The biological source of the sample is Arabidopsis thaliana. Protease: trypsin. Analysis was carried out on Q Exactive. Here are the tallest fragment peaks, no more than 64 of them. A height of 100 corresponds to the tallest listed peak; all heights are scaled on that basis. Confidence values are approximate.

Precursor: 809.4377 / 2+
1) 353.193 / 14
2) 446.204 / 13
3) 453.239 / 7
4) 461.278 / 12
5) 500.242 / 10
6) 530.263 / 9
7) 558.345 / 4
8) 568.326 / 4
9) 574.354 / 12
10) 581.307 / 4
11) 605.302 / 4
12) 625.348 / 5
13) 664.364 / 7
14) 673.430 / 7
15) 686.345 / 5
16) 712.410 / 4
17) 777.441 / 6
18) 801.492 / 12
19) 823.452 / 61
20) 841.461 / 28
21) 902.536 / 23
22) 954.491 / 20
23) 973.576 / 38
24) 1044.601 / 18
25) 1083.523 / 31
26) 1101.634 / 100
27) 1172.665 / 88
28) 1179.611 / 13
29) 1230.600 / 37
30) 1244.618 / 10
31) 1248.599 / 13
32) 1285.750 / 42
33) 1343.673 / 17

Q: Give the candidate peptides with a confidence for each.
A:
  NAM[+15.9949]LAGAATGAVLSAVGK 99%

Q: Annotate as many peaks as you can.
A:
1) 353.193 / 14 n/a
2) 446.204 / 13 b4
3) 453.239 / 7 n/a
4) 461.278 / 12 y5
5) 500.242 / 10 n/a
6) 530.263 / 9 n/a
7) 558.345 / 4 n/a
8) 568.326 / 4 n/a
9) 574.354 / 12 y6
10) 581.307 / 4 b7-CH4SO
11) 605.302 / 4 n/a
12) 625.348 / 5 n/a
13) 664.364 / 7 n/a
14) 673.430 / 7 y7
15) 686.345 / 5 n/a
16) 712.410 / 4 n/a
17) 777.441 / 6 prec-CH4SO^2+
18) 801.492 / 12 y9
19) 823.452 / 61 n/a
20) 841.461 / 28 n/a
21) 902.536 / 23 y10
22) 954.491 / 20 n/a
23) 973.576 / 38 y11
24) 1044.601 / 18 y12
25) 1083.523 / 31 n/a
26) 1101.634 / 100 y13
27) 1172.665 / 88 y14
28) 1179.611 / 13 n/a
29) 1230.600 / 37 n/a
30) 1244.618 / 10 b14
31) 1248.599 / 13 n/a
32) 1285.750 / 42 y15
33) 1343.673 / 17 n/a

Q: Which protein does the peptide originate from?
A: Outer envelope pore protein 16-1, chloroplastic (OEP161, Q9ZV24), residues 102 to 119.